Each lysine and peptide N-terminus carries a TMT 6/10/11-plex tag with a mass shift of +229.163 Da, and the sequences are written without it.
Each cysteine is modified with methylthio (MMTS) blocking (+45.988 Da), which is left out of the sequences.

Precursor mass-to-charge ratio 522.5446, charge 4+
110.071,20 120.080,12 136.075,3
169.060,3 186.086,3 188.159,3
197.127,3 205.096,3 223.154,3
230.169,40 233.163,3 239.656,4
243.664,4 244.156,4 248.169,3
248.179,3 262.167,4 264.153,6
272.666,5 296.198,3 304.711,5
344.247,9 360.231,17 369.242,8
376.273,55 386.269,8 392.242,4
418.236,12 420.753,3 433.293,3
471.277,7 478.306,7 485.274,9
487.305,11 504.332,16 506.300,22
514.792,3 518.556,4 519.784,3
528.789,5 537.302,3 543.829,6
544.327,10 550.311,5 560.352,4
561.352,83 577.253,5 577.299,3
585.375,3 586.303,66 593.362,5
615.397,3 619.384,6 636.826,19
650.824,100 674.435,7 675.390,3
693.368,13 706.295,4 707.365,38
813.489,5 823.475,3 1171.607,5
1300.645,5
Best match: RHIFGESDELIGQK
Conf.: 0.99
Modifications: only the fixed ones
Molecular formula: C87[13C]8H153N23[15N]2O27
Precursor mass error: -4.0 ppm
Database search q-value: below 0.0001
Residues whose order the peaks leave open: I3-F4
Annotated peaks: y1+ +K 376.273; y2+ +Q 504.332; y3+ +G 561.352; y4+ +I 674.435; b1+ +R 386.269; b2++ +H 262.167; b4++ +IF 392.242; b5++ +G 420.753; b6++ +E 485.274; b7++ +S 528.789; b8+ +D 1171.607; b8++ 586.303; b9+ +E 1300.645; b9++ 650.824; b10++ +L 707.365; y2-NH3+ 487.305; y2-NH3++ 244.156; y3-NH3+ 544.327; y3-NH3++ 272.666; b2-NH3+ 506.300; b3-NH3+ 619.384; b5-NH3+ 823.475; b7-H2O++ 519.784; b8-H2O++ 577.299; int GQ 186.086; int FG 205.096; imm(H) 110.071; imm(F) 120.080; tag ion 230.169

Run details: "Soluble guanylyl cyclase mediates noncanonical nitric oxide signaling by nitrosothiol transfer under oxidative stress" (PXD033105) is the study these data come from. The study covers Mus musculus and Rattus norvegicus. Proteins were proteolysed with trypsin. The measurements were made on Q Exactive HF.